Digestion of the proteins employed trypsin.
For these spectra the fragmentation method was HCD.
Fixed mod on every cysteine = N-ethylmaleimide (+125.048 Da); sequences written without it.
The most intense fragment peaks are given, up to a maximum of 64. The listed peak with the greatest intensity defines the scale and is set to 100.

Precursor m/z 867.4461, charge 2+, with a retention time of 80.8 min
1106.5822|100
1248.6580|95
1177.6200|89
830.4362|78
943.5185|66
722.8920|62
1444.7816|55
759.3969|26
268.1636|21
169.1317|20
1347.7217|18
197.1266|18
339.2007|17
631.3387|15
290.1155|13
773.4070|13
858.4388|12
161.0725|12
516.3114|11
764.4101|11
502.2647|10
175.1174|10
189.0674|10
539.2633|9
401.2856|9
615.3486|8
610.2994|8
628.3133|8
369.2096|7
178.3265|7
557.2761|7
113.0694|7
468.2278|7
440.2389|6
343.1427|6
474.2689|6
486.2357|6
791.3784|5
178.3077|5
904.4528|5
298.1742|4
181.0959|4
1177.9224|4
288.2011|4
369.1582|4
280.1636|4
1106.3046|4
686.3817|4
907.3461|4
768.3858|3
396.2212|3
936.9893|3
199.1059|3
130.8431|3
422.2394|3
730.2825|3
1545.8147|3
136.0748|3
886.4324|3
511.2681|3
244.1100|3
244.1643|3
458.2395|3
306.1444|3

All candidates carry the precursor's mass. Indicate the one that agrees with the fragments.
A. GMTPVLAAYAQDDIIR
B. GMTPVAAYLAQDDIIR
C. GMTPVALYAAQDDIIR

GMTPVAAYLAQDDIIR, listed as B.

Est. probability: 0.99
Annotation: y9 1106.5822, y11 1248.6580, y10 1177.6200, y7 830.4362, y8 943.5185, y13 2+ 722.8920, y13 1444.7816, y6 759.3969, internal PVA 268.1636, internal PV-CO 169.1317, y12 1347.7217, internal PV 197.1266, internal PVAA 339.2007, y5 631.3387, b3 290.1155, y14 2+ 773.4070, prec-H2O 2+ 858.4388, a2 161.0725, y4 516.3114, y14-H2O 2+ 764.4101, internal PVAAY 502.2647, y1 175.1174, b2 189.0674, b6-H2O 539.2633, y3 401.2856, internal PVAAYL 615.3486, b7-H2O 610.2994, b7 628.3133, internal TPVA 369.2096, b6 557.2761, b5-H2O 468.2278, b5 486.2357, b8 791.3784, b9 904.4528, internal TPV 298.1742, internal TP-H2O 181.0959, y2 288.2011, b4-H2O 369.1582, internal TPV-H2O 280.1636, internal TP 199.1059, y14 1545.8147, immonium Y 136.0748, b9-H2O 886.4324, a5 458.2395, internal AAY 306.1444